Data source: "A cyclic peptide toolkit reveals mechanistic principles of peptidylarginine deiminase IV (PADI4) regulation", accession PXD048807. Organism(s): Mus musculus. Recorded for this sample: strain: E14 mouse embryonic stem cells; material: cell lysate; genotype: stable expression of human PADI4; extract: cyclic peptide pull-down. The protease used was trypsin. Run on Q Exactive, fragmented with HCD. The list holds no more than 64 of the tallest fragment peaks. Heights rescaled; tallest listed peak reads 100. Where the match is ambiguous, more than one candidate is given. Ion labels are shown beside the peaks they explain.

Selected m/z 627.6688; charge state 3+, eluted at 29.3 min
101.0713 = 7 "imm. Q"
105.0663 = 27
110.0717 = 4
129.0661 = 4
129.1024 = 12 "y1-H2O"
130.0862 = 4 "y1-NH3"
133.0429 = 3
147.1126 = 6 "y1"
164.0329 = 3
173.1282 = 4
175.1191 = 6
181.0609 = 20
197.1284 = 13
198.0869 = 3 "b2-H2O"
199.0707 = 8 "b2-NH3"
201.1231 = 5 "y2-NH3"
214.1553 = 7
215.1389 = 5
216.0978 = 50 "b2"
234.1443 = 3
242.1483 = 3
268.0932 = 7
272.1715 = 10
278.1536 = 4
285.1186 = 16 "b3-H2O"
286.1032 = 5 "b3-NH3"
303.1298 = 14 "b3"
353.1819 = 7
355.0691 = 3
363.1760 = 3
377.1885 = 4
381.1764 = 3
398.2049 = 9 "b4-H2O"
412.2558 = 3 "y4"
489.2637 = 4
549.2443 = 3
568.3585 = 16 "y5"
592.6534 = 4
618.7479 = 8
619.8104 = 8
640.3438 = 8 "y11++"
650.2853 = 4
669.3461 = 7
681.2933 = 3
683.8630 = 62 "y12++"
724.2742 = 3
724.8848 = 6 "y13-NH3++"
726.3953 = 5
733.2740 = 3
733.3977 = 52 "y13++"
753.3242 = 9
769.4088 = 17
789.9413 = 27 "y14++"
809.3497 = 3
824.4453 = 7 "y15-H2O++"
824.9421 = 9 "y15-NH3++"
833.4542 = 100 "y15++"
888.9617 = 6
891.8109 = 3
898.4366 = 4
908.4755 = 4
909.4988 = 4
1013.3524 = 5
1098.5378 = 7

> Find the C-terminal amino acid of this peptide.
Lysine, i.e. K.

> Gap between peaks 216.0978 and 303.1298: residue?
The spacing of 87.0320 matches serine (S), whose residue mass is 87.0320.

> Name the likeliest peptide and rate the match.
SQSLVSSQRPQDRPPAK (confidence 0.99)

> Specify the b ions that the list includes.
b2 and b3.

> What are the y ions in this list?
y1, y4, y5, y11, y12, y13, y14 and y15.